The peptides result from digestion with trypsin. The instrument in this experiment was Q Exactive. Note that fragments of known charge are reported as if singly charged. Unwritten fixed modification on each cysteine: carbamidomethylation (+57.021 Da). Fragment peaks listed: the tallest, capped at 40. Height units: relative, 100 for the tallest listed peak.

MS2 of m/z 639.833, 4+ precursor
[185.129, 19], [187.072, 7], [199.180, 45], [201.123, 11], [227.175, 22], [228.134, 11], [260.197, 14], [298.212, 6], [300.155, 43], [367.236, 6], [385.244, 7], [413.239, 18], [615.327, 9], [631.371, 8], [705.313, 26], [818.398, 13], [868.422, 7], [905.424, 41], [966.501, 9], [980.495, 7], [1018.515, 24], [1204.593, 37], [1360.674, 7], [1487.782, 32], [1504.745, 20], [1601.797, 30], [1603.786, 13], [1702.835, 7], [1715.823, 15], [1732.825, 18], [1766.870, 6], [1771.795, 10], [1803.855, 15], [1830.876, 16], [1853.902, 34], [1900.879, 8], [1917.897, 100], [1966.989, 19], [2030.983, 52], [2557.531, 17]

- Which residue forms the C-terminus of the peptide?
  K = lysine.

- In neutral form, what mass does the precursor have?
  Neutral mass = 4 × (m/z − 1.00728) = 2555.303 Da.

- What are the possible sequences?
  ADLLIISDNPHQM[+15.9949]DAFKLEEIK (confidence 98%)

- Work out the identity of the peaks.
  187.07 = b2 | 199.18 = int. LL-CO | 201.12 = int. IS | 227.18 = int. LL | 260.20 = y2 | 300.16 = b3 | 385.24 = a4 | 413.24 = b4 | 631.37 = y5 | 1504.75 = y12 | 1601.80 = y13 | 1766.87 = y15-CH4SO | 1830.88 = y15 | 1853.90 = y16-CH4SO | 1900.88 = y16-NH3 | 1917.90 = y16 | 1966.99 = y17-CH4SO | 2030.98 = y17

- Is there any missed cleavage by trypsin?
  missed=1; after K17.